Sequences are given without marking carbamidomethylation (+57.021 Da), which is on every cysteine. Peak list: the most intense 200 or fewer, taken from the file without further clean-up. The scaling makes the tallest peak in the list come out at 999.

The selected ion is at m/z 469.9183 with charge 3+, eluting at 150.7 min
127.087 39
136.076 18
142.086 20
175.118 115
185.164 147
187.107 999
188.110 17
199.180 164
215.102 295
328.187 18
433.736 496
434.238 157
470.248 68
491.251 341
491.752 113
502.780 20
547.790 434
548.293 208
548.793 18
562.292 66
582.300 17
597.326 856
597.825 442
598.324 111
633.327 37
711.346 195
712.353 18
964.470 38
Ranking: {"DVVIDLVCYRR": "99%"}
PTMs: only the fixed ones | Molecular formula: C61H102N18O18S | Theoretical neutral mass: 1406.7340 Da | Precursor error: -0.7 ppm | Bonds covered: 5 of 10 | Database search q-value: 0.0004 | Taxon: Pseudomonas putida | Precursor neutral mass: 1406.733 Da | Order not fixed by the main ion series: D1-V2, L6-R10
Ion assignments:
Y immonium: 136.076
y1: 175.118
a2: 187.107
a2+i: 188.110
b2: 215.102
int. VID: 328.187
y6(2+): 433.736
y6(2+)+i: 434.238
y7(2+): 491.251
y7(2+)+i: 491.752
y8(2+): 547.790
y8(2+)+i: 548.293
y8(2+)+2i: 548.793
y9(2+): 597.326
y9(2+)+i: 597.825
y9(2+)+2i: 598.324
y7-NH3: 964.470

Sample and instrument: The biological source of the sample is Pseudomonas putida KT2440. Recorded for this sample: strain: PaW85 (KT2440 isogenic); material: whole cells; genotype: rluA deletion; medium: M9 glucose + casamino acids; time: mid-log phase. Enzyme: trypsin. Data acquired on LTQ Orbitrap XL.